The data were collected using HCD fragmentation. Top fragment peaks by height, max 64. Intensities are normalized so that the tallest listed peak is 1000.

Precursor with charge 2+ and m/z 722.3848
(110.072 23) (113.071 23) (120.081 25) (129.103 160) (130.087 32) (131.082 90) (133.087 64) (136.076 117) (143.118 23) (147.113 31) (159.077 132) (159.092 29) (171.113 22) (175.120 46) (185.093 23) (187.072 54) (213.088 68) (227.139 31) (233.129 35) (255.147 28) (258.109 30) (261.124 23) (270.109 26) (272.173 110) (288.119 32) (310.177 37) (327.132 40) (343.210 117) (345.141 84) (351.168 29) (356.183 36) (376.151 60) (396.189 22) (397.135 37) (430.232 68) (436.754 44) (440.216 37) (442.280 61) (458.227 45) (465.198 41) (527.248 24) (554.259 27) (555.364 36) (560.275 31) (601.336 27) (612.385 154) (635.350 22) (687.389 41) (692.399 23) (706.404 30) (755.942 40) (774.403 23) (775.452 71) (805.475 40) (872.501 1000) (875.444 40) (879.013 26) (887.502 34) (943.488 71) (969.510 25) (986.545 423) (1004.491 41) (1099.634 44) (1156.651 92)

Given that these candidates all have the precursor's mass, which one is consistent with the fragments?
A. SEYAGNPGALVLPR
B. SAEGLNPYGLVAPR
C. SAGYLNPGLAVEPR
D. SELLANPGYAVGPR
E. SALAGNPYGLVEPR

Answer: B
Matched b and y ions: 2 for A, 16 for B, 3 for C, 2 for D and 3 for E.

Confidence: almost certain, 99%
What each peak is: 131.082: a2; 136.076: imm(Y); 143.118: internal-GL-CO; 159.077: b2; 171.113: internal-GL; 175.120: y1; 187.072: internal-EG; 233.129: internal-PY-CO; 255.147: y2-NH3; 258.109: internal-AEG; 261.124: internal-PY; 270.109: b3-H2O; 272.173: y2; 288.119: b3; 327.132: b4-H2O; 343.210: y3; 345.141: b4; 430.232: a5; 436.754: y8++; 440.216: b5-H2O; 442.280: y4; 458.227: b5; 554.259: b6-H2O; 555.364: y5; 601.336: internal-PYGLVA; 612.385: y6; 775.452: y7; 872.501: y8; 969.510: y9-NH3; 986.545: y9; 1099.634: y10; 1156.651: y11